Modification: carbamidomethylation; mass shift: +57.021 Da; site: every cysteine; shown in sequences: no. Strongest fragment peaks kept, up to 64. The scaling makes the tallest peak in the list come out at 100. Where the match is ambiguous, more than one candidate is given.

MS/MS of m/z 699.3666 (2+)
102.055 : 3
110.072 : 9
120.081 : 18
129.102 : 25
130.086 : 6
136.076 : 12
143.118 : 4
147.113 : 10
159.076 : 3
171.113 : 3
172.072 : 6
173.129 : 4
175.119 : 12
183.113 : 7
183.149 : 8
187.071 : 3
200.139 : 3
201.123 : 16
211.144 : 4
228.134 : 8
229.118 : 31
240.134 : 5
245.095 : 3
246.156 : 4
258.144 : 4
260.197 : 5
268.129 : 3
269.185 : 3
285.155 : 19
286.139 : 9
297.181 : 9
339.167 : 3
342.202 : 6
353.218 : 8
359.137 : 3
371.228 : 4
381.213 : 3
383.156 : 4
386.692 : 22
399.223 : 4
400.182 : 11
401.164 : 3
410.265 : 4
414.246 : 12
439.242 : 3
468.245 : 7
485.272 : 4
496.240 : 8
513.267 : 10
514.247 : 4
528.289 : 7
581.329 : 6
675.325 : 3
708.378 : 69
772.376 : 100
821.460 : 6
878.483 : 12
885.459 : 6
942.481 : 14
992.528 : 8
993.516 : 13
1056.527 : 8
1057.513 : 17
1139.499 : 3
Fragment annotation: 772.376 -> y_7 | 708.378 -> y_7-CH4SO | 229.118 -> b_2 | 386.692 -> y_7 2+ | 285.155 -> int. ING | 201.123 -> a_2 | 942.481 -> y_9 | 878.483 -> y_9-CH4SO | 175.119 -> y_1 | 414.246 -> y_4 | 400.182 -> int. DING | 513.267 -> b_5 | 496.240 -> b_5-NH3 | 1056.527 -> y_10 | 992.528 -> y_10-CH4SO | 528.289 -> y_5 | 885.459 -> y_8 | 342.202 -> b_3 | 821.460 -> y_8-CH4SO | 240.134 -> int. PAA | 246.156 -> y_2 | 485.272 -> a_5 | 675.325 -> y_6 | 359.137 -> int. PM[Oxidation]N
Sequences that fit: {"LDINGLPM[Oxidation]NPAAR": 0.99}
Mods: oxidation on M8
Error: +3.8 ppm
Bonds covered: 10 of 12
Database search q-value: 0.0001
Source protein: V-type ATP synthase beta chain (atpB, A3DHP1)
Organism: Acetivibrio thermocellus
Order not shown by the fragments: L1-D2, P10-A11

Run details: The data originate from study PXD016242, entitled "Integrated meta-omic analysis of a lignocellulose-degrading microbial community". Conditions of this sample: organism: SEM1b microbial consortium (Ruminiclostridium thermocellum, Coprothermobacter proteolyticus, Methanothermobacter thermautotrophicus and others); material: cells from culture; medium: spruce cellulose medium; time: 23 h. Protease: trypsin. Instrument: Q Exactive; fragmentation: HCD.